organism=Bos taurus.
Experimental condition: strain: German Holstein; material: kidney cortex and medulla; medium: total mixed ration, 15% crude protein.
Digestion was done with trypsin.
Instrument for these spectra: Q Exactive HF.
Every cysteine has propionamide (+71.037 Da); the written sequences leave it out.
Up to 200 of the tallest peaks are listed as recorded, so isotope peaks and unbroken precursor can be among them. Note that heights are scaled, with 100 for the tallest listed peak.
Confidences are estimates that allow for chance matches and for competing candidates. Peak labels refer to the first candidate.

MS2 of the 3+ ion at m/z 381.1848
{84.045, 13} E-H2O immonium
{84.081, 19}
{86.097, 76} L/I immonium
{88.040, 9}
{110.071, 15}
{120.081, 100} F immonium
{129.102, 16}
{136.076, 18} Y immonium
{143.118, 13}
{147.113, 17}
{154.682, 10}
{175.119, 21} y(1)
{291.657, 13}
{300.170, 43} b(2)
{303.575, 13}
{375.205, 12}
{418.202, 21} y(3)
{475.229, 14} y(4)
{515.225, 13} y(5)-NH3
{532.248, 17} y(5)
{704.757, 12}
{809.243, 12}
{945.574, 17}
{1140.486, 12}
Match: LWYFGGNER [0.99]
Precursor mass error: -2.3 ppm | Bonds covered: 5 of 8 | Measured neutral mass: 1140.533 Da | Residues whose order the peaks leave open: L1-W2, Y3-F4, N7-E8